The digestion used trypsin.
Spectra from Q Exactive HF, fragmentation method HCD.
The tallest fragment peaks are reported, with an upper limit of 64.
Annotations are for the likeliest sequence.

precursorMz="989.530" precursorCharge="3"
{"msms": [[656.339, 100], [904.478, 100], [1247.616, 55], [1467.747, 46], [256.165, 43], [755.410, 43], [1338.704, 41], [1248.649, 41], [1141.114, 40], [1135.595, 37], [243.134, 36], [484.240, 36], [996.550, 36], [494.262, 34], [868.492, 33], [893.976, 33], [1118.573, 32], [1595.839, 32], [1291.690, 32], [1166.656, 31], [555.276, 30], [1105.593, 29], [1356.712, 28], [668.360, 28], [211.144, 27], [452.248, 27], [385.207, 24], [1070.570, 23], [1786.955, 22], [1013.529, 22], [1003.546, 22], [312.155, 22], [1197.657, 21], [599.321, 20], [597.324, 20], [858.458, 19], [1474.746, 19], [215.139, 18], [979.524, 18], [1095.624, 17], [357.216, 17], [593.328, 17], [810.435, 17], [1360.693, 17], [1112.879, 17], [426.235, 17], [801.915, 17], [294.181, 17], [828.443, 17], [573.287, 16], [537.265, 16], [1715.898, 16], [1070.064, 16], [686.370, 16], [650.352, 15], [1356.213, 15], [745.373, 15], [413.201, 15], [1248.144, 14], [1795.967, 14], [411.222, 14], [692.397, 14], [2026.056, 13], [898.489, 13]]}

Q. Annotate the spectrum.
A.
int(TL) 215.139
int(LE) 243.134
b3 256.165
y2 294.181
a4 357.216
b4 385.207
y8-NH3++ 426.235
y4 452.248
b6-H2O 555.276
b6 573.287
y5 599.321
y6 656.339
b7-H2O 668.360
b7 686.370
y7 755.410
b9-H2O 810.435
b9 828.443
y8 868.492
y17++ 898.489
y26+++ 904.478
y9-NH3 979.524
y9 996.550
y19++ 1013.529
y20++ 1070.064
y20++ iso1 1070.570
y10 1095.624
y21++ 1105.593
y22++ 1141.114
y11 1166.656
y23++ 1197.657
y25++ 1291.690
y13 1338.704
y26++ 1356.213
y26++ iso1 1356.712
y14 1467.747
y15 1595.839
y17 1795.967
y19 2026.056

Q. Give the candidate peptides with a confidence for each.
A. {"AALESTLAAITESLKEGDAVQLVGFGTFK": "99%"}